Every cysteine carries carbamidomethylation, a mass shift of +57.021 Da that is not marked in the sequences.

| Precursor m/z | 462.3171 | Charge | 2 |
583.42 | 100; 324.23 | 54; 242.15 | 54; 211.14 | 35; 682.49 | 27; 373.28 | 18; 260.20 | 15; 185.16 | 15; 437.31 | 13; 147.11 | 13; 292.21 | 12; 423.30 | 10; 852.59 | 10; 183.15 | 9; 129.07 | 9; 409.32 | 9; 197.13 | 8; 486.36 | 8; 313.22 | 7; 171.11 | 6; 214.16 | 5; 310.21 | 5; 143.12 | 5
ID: AGLVPLLIK (confident)
PTMs: none
Formula: C45H82N10O10
Intensity explained: 93%
Bonds covered: 8 of 8
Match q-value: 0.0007
Peak assignments: 147.11 = y1, 260.20 = y2, 373.28 = y3, 486.36 = y4, 583.42 = y5, 292.21 = y5++, 682.49 = y6, 852.59 = y8, 129.07 = b2, 242.15 = b3, 214.16 = a3, 143.12 = int. GL-CO, 171.11 = int. GL, 183.15 = int. PL-CO, 197.13 = int. VP, 211.14 = int. PL, 310.21 = int. LVP, 324.23 = int. PLL, 423.30 = int. LVPL, 437.31 = int. PLLI

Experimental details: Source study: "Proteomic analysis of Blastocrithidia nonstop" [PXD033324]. Experimental condition: organism: Blastocrithidia nonstop; strain: p57; material: cells; extract: tryptic peptides (FASP). Proteolytic enzyme: trypsin. MS/MS on LTQ Orbitrap Elite, fragmentation by HCD.